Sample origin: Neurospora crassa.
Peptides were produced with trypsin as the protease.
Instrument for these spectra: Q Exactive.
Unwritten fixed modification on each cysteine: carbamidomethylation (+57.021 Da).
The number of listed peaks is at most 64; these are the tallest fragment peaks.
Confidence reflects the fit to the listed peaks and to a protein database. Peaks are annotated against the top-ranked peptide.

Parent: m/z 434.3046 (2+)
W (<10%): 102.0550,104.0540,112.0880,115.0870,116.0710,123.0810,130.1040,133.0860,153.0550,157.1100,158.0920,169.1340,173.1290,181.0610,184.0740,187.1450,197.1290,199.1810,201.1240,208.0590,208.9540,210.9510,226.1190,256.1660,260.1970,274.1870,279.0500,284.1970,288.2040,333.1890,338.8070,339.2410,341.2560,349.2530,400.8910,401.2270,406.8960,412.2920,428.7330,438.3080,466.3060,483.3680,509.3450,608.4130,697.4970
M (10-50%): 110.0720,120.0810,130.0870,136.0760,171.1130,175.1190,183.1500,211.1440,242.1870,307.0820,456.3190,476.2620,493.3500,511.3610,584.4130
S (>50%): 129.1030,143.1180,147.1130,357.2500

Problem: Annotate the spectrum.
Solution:
m/z 147.1130: y(1) +K
m/z 260.1970: y(2) +I
m/z 357.2500: y(3) +P
m/z 456.3190: y(4) +V
m/z 584.4130: y(5) +K
m/z 697.4970: y(6) +I
m/z 349.2530: y(6)++
m/z 171.1130: b(2) +GL
m/z 284.1970: b(3) +I
m/z 412.2920: b(4) +K
m/z 511.3610: b(5) +V
m/z 608.4130: b(6) +P
m/z 129.1030: y(1)-H2O
m/z 130.0870: y(1)-NH3
m/z 242.1870: y(2)-H2O
m/z 339.2410: y(3)-H2O
m/z 438.3080: y(4)-H2O
m/z 493.3500: b(5)-H2O
m/z 143.1180: a(2)
m/z 483.3680: a(5)
m/z 169.1340: VP-CO internal
m/z 183.1500: PI-CO internal
m/z 197.1290: VP internal
m/z 211.1440: PI internal
m/z 341.2560: IKV internal

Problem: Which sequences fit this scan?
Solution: {"GLIKVPIK": "99%"}

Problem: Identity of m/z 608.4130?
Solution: The ion at m/z 608.4130 is b(6), corresponding to the first 6 residues (GLIKVP), charge 1+.

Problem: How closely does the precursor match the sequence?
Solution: Theory gives m/z 434.3049; the error is then -0.8 ppm.